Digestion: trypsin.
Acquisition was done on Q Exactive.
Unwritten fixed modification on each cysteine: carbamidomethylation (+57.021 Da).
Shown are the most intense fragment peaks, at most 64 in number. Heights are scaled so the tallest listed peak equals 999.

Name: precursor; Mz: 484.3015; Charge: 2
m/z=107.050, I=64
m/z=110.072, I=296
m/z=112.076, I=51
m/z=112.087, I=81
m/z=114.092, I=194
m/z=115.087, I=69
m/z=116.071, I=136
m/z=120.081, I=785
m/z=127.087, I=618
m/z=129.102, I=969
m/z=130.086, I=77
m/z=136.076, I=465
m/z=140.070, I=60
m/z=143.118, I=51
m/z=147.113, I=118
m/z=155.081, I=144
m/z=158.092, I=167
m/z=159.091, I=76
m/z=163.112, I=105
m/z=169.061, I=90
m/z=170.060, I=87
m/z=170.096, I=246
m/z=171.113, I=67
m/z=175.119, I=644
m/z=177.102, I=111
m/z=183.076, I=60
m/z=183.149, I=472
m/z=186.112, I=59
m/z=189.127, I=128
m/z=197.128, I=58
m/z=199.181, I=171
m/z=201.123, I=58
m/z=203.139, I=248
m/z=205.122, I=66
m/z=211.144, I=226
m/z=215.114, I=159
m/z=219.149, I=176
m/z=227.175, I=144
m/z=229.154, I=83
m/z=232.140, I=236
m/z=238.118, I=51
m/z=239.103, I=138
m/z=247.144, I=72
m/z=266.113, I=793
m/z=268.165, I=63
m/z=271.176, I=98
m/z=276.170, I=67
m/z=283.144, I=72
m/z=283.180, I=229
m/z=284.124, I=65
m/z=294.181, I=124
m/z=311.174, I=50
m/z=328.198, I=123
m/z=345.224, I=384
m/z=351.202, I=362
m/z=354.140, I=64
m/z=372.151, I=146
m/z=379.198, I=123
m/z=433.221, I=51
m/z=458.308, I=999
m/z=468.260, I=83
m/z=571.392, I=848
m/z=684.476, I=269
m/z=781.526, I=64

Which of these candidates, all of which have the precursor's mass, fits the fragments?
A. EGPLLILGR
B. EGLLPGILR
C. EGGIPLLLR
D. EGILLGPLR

A, namely EGPLLILGR.

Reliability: firm, 99%
Assigned peaks: 458.308: y4+, 571.392: y5+, 266.113: b3-H2O+, 175.119: y1+, 345.224: y3+, 684.476: y6+, 232.140: y2+, 158.092: y1-NH3+, 215.114: y2-NH3+, 328.198: y3-NH3+, 379.198: b4-H2O+, 169.061: b2-H2O+, 112.087: immonium R-NH3, 284.124: b3+, 781.526: y7+, 268.165: internal GPL